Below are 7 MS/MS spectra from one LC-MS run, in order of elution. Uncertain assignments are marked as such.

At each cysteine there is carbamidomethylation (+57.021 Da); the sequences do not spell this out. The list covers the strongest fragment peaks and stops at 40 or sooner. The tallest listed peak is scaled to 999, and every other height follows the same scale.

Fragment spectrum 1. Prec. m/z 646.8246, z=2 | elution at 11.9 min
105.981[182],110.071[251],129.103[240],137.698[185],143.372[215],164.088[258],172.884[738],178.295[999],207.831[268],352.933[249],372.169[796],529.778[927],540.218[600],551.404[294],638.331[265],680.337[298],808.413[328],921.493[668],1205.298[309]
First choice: AYHLQKSTCGK
Probability: 90%
Close rivals: none
Calculated monoisotopic mass: 1291.6343 Da; Cleavages seen: 4 of 10; Neutral mass: 1291.635 Da
Fragment matches: 529.778 = y9++ | 372.169 = b3 | 921.493 = y8 | 808.413 = y7 | 680.337 = y6 | 110.071 = imm H | 129.103 = y1-H2O

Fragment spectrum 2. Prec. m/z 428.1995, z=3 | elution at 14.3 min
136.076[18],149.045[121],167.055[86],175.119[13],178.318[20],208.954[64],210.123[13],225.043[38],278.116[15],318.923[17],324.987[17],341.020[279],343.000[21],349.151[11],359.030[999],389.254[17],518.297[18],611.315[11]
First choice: YNAQCQETIR
Probability: 90%
Close rivals: none
Calculated monoisotopic mass: 1281.5772 Da; Cleavages seen: 5 of 9; Neutral mass: 1281.577 Da
Fragment matches: 518.297 = y4 | 136.076 = imm Y | 389.254 = y3 | 278.116 = b2 | 175.119 = y1 | 349.151 = b3

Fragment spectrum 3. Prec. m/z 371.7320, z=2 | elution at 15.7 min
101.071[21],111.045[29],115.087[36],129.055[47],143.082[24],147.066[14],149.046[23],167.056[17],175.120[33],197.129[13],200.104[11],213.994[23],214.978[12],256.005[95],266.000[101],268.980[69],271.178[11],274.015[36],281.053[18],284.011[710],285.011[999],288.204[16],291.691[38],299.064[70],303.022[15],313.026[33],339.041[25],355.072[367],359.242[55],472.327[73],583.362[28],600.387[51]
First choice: AAQLAIR
Probability: 85%
Close rivals: none
Calculated monoisotopic mass: 741.4497 Da; Cleavages seen: 5 of 6; Neutral mass: 741.449 Da
Fragment matches: 472.327 = y4 | 359.242 = y3 | 600.387 = y5 | 115.087 = a2 | 175.120 = y1 | 583.362 = y5-NH3 | 143.082 = b2 | 101.071 = imm Q | 288.204 = y2 | 271.178 = y2-NH3

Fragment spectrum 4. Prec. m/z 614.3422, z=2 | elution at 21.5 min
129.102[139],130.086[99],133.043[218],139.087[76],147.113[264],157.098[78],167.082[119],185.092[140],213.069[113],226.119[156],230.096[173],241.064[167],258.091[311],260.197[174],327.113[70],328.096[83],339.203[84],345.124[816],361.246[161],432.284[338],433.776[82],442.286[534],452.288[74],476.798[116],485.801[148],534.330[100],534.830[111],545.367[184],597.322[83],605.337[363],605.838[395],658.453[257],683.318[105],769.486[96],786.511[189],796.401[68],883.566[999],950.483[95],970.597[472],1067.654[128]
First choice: CPLKDPKELK
Probability: 90%
Close rivals: none
Calculated monoisotopic mass: 1226.6693 Da; Cleavages seen: 4 of 9; Neutral mass: 1226.670 Da
Fragment matches: 970.597 = y8 | 605.838 = parent-H2O++ M+1 | 605.337 = parent-H2O++ | 258.091 = b2 | 147.113 = y1 | 133.043 = a1 | 260.197 = y2 | 230.096 = a2 | 485.801 = y8++ | 129.102 = y1-H2O | 1067.654 = y9 | 476.798 = y8-H2O++ | 534.830 = y9++ M+1 | 534.330 = y9++ | 130.086 = y1-NH3 | 950.483 = b8-H2O

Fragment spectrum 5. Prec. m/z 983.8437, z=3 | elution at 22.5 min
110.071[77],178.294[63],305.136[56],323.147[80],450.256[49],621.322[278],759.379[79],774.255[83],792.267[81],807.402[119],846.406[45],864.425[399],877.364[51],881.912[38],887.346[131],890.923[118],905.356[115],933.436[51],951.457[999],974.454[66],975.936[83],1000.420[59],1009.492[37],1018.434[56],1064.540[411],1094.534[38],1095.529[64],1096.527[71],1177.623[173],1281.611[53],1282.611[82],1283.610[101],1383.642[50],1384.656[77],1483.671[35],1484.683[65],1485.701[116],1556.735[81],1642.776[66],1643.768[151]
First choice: unassigned
Neutral mass: 2948.509 Da

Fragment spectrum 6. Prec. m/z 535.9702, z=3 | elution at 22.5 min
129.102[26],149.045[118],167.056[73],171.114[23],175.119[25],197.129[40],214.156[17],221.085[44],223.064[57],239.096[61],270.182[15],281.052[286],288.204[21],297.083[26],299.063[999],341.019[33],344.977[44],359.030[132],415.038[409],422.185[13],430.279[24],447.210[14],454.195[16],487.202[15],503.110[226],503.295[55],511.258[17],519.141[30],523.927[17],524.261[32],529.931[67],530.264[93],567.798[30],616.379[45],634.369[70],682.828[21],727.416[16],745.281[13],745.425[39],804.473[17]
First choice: VAVVTGSTSGIGFAIAR
Probability: 90%
Close rivals: none
Calculated monoisotopic mass: 1604.8886 Da; Cleavages seen: 6 of 16; Neutral mass: 1604.889 Da
Fragment matches: 634.369 = y6 | 175.119 = y1 | 430.279 = y4 | 171.114 = b2 | 804.473 = y8 | 270.182 = b3

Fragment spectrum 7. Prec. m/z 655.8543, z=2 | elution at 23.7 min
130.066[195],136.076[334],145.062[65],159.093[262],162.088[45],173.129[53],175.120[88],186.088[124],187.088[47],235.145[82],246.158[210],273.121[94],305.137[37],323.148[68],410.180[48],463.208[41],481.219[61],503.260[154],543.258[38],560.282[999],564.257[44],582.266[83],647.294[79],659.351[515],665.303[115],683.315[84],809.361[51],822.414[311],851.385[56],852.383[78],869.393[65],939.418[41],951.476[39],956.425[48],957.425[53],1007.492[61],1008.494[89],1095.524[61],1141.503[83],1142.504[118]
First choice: not identified
Neutral mass: 1309.694 Da
Several fragments fit a peptide of similar m/z: NAHSATTWSGQYVGGAEAR (3+, m/z 654.97): 175.120 = y1 | 186.088 = b2 | 246.158 = y2 | 323.148 = b3 | 410.180 = b4 | 481.219 = b5 | 503.260 = y5 | 560.282 = y6 | 582.266 = b6 | 659.351 = y7 | 683.315 = b7 | 822.414 = y8 | 869.393 = b8 | 956.425 = b9 | 1007.492 = y10 | 1141.503 = b11

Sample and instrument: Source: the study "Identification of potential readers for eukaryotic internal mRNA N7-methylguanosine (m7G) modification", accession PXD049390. The specimen is from Homo sapiens. Sample details: strain: HepG2; material: cell lysate; extract: biotinylated RNA probe streptavidin pull-down; fraction: gel band 09. Proteins were digested with trypsin. Instrument of acquisition: Orbitrap Fusion Lumos.